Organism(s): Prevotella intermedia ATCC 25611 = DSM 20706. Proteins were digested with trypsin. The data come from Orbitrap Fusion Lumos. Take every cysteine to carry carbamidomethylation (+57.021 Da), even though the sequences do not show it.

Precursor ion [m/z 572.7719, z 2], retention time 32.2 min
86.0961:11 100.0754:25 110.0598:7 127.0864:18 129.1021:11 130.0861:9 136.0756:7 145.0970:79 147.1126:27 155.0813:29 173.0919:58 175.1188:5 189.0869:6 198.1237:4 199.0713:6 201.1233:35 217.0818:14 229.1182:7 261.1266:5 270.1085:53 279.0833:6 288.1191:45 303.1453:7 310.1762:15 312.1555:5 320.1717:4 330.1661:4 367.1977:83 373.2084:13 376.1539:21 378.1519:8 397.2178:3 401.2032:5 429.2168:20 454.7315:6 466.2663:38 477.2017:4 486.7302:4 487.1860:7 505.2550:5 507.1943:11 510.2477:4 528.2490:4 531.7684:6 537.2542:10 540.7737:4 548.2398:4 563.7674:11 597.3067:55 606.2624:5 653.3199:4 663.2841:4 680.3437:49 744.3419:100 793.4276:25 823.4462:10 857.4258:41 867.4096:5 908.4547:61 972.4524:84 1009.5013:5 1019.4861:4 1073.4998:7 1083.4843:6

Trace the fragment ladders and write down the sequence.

The uncharged mass of the precursor at m/z 572.7719 (2+) is 1143.529 Da.

y ladder, starting at 19.018 for water plus a proton, read from the C-terminus:
y1 147.1126: +128.0948 = K
y2 310.1762: +163.0636 = Y
y3 367.1977: +57.0215 = G
y4 466.2663: +99.0686 = V
y5 597.3067: +131.0404 = M
y6 744.3419: +147.0352 = M(+15.99)
y7 857.4258: +113.0839 = L/I
y8 972.4524: +115.0266 = D
y9 1073.4998: +101.0474 = T
From the final y ion to the whole peptide (MH+): 71.04 = A

b series read N-terminus first; origin at a proton (1.007):
b2 173.0919: +172.0846 = possibly A + T (order not shown)
b3 288.1191: +115.0272 = D
b4 401.2032: +113.0841 = L/I
b5 548.2398: +147.0366 = M(+15.99)

The match is ATDIM(+15.99)MVGYK (calculated mass 1143.530 Da). The ladders do not distinguish L from I.

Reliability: 0.99
Interpreted peaks: 86.10 is immonium L/I, 129.10 is y1-H2O, 130.09 is y1-NH3, 136.08 is immonium Y, 145.10 is a2, 147.11 is y1, 155.08 is b2-H2O, 173.09 is b2, 189.09 is int(TD-CO), 199.07 is int(TD-H2O), 201.12 is int(DI-CO), 217.08 is int(TD), 229.12 is int(DI), 261.13 is int(IM(+15.99)), 270.11 is b3-H2O, 279.08 is int(M(+15.99)M), 288.12 is b3, 310.18 is y2, 312.16 is int(TDI-H2O), 330.17 is int(TDI), 367.20 is y3, 373.21 is a4, 376.15 is int(DIM(+15.99)), 378.15 is int(M(+15.99)MV), 397.22 is y7-CH4SO²⁺, 401.20 is b4, 429.22 is y7²⁺, 454.73 is y8-CH4SO²⁺, 466.27 is y4, 477.20 is int(TDIM(+15.99)), 486.73 is y8²⁺, 505.26 is y9-CH4SO²⁺, 507.19 is int(DIM(+15.99)M), 528.25 is y9-H2O²⁺, 537.25 is y9²⁺, 540.77 is prec-CH4SO²⁺, 548.24 is b5, 563.77 is prec-H2O²⁺, 597.31 is y5, 680.34 is y6-CH4SO, 744.34 is y6, 793.43 is y7-CH4SO, 857.43 is y7, 908.45 is y8-CH4SO, 972.45 is y8, 1009.50 is y9-CH4SO, 1073.50 is y9